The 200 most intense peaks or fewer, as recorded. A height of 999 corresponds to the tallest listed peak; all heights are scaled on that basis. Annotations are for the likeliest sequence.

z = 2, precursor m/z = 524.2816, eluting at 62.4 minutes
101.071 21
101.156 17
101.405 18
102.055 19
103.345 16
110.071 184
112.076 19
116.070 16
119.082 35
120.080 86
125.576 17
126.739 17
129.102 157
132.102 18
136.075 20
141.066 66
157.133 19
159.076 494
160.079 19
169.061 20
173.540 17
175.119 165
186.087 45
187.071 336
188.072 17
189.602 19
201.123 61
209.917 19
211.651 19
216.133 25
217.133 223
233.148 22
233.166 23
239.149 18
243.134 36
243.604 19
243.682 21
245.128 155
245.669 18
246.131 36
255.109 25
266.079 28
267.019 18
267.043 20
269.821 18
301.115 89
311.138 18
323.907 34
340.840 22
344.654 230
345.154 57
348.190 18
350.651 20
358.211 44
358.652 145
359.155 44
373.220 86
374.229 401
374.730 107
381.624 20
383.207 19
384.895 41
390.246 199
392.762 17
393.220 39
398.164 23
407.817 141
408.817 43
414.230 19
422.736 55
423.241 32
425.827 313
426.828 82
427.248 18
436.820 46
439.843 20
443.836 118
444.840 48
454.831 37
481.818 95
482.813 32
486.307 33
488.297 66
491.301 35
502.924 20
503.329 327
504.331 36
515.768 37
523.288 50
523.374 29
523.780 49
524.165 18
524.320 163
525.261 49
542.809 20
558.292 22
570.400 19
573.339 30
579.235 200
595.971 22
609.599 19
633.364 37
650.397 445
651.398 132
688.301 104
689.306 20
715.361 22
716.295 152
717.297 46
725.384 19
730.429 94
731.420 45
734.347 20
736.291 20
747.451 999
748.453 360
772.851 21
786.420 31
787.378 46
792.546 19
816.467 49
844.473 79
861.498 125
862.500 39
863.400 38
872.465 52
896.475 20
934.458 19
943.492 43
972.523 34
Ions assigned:
* 120.080 = Imm-F
* 159.076 = a2
* 160.079 = a2 isotope
* 169.061 = b2-H2O
* 175.119 = y1
* 186.087 = internal AN
* 187.071 = b2
* 188.072 = b2 isotope
* 201.123 = internal LS
* 216.133 = internal SK
* 217.133 = internal PF-CO
* 245.128 = internal PF
* 246.131 = internal PF isotope
* 301.115 = b3
* 348.190 = internal FLS
* 358.211 = internal PFL
* 373.220 = y3-NH3
* 374.229 = y6++
* 374.730 = y6++ isotope
* 390.246 = y3
* 398.164 = b4
* 422.736 = y7-NH3++
* 423.241 = y7-NH3++ isotope
* 486.307 = y4-NH3
* 503.329 = y4
* 504.331 = y4 isotope
* 515.768 = parent-NH3++
* 573.339 = internal PFLSK
* 650.397 = y5
* 651.398 = y5 isotope
* 730.429 = y6-NH3
* 747.451 = y6
* 748.453 = y6 isotope
* 844.473 = y7-NH3
* 861.498 = y7
* 862.500 = y7 isotope
Possible sequences: {"DANPFLSKR": 0.99}
PTMs: none
Chemical formula: C46H74N14O14
Monoisotopic mass: 1046.5509 Da
Mass error: -2.1 ppm
Bonds covered: 6 of 8
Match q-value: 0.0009
Taxon: Homo sapiens

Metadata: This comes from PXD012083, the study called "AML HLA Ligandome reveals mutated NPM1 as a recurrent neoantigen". Sample from Homo sapiens. Conditions of this sample: material: peripheral blood mononuclear cells; clinical group: acute myeloid leukemia; extract: HLA-bound peptides (immunoprecipitation). No protease was added before measurement. Ion dissociation was performed by HCD.